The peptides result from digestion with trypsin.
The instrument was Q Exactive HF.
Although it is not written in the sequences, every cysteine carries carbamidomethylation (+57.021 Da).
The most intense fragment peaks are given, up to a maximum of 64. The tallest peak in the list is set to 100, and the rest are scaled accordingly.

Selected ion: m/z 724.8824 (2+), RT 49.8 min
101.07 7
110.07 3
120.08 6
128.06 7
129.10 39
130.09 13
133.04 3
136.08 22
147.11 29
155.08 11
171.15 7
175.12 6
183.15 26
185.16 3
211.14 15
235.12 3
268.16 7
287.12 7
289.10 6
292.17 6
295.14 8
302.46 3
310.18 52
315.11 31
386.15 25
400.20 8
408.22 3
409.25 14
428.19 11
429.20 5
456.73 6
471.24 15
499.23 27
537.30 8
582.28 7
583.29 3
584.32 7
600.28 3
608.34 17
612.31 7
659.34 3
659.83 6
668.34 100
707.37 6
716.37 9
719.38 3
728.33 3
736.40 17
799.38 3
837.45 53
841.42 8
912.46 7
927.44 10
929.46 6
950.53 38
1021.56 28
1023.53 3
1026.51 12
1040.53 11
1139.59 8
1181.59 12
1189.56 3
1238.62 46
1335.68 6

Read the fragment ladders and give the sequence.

Precursor m/z 724.8824 at 2+ works out to 1447.750 Da neutral mass.

y ions: C-terminus first, starting mass water plus a proton (19.018):
y1 147.11: +128.09 = K
y2 310.18: +163.07 = Y
y3 409.25: +99.07 = V
y4 537.30: +128.05 = Q
y5 608.34: +71.04 = A
y6 736.40: +128.06 = Q
y7 837.45: +101.05 = T
y8 950.53: +113.08 = L/I
y9 1021.56: +71.03 = A
y10 1181.59: +160.03 = C(+57.02)
y11 1238.62: +57.03 = G
y12 1335.68: +97.06 = P
Between the last y ion and the whole peptide (MH+): 113.08 = L/I

b series (read from the N-terminus; start 1.007, a proton):
b2 211.14: +210.13 = maybe L/I + P; order not shown
b3 268.16: +57.02 = G
b4 428.19: +160.03 = C(+57.02)
b5 499.23: +71.04 = A
b6 612.31: +113.08 = L/I
b8 841.42: +229.11 = maybe Q + T; order not shown
b9 912.46: +71.04 = A
b10 1040.53: +128.07 = Q
b11 1139.59: +99.06 = V
What is left from the last b ion to MH+ less water: 291.16 = maybe K + Y; order not shown

The peptide that matches is LPGCALTQAQVYK, with a calculated mass of 1447.749 Da. The masses do not tell L from I, so that choice is not read from the ladders.

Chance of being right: 0.99
Annotation: 101.07 = Q immonium | 129.10 = y1-H2O+ | 130.09 = y1-NH3+ | 133.04 = C(cam) immonium | 136.08 = Y immonium | 147.11 = y1+ | 155.08 = int. PG | 183.15 = a2+ | 211.14 = b2+ | 268.16 = b3+ | 289.10 = int. GCA | 292.17 = y2-H2O+ | 310.18 = y2+ | 315.11 = int. PGC | 386.15 = int. PGCA | 400.20 = a4+ | 409.25 = y3+ | 428.19 = b4+ | 471.24 = a5+ | 499.23 = b5+ | 537.30 = y4+ | 584.32 = a6+ | 600.28 = int. PGCALT | 608.34 = y5+ | 612.31 = b6+ | 659.34 = y12-H2O++ | 659.83 = y12-NH3++ | 668.34 = y12++ | 716.37 = precursor-NH3++ | 719.38 = y6-NH3+ | 736.40 = y6+ | 837.45 = y7+ | 841.42 = b8+ | 912.46 = b9+ | 950.53 = y8+ | 1021.56 = y9+ | 1040.53 = b10+ | 1139.59 = b11+ | 1181.59 = y10+ | 1238.62 = y11+ | 1335.68 = y12+